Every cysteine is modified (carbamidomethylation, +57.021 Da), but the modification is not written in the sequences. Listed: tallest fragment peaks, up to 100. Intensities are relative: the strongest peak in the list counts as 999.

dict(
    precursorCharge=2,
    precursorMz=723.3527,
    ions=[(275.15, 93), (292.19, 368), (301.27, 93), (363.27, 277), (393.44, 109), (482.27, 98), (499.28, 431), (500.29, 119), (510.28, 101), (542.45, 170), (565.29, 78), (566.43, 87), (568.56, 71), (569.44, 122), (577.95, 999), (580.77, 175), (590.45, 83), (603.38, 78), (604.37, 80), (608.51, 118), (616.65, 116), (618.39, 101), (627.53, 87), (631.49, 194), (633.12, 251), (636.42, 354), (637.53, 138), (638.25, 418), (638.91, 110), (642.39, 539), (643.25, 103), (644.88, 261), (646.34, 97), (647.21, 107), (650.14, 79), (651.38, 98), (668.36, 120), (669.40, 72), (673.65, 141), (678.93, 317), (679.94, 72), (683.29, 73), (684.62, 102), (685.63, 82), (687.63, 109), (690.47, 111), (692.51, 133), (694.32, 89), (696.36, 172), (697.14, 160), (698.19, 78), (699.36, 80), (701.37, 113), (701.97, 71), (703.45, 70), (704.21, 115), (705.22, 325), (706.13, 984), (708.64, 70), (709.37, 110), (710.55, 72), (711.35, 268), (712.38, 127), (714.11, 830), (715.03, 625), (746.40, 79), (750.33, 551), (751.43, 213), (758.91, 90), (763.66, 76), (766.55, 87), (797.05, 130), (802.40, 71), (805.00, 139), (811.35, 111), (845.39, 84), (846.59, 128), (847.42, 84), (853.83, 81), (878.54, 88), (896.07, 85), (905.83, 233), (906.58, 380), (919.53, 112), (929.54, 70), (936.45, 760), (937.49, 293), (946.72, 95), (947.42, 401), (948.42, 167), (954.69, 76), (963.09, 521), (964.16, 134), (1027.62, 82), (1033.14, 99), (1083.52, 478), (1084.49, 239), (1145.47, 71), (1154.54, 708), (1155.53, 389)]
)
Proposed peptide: YQAFWNHPTGPK
Certainty: 99%
Competing matches: none in contention
Mods: none
Formula: C69H92N18O17
Calculated monoisotopic mass: 1444.6888 Da
Precursor error: +1.4 ppm
Explained intensity: 44%
Bond coverage: 7 of 11
Protein match: Mitochondrial pyruvate carrier (A0A8W8JEA2)
Species: Magallana gigas
Measured neutral mass: 1444.691 Da
Order not shown by the fragments: Y1-Q2, P8-T9, G10-K12
Labelled peaks: 275.15 -> b2-NH3; 292.19 -> b2; 301.27 -> y3; 363.27 -> b3; 482.27 -> a4 or y5-NH3; 499.28 -> y5; 500.29 -> y5 13C; 510.28 -> b4; 542.45 -> y9(2+); 577.95 -> y10(2+); 636.42 -> y6; 637.53 -> y6 13C; 668.36 -> a5; 696.36 -> b5; 714.11 -> p-H2O(2+); 750.33 -> y7; 751.43 -> y7 13C; 929.54 -> b7-H2O; 936.45 -> y8; 937.49 -> y8 13C; 947.42 -> b7; 948.42 -> b7 13C; 1083.52 -> y9; 1084.49 -> y9 13C; 1145.47 -> b9; 1154.54 -> y10; 1155.53 -> y10 13C

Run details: Organism of origin: Magallana gigas. Sample details: material: gill mitochondria; extract: phosphoprotein-enriched mitochondrial proteins. For digestion, trypsin was used. MS2 resolution: low (0.5 m/z tolerance).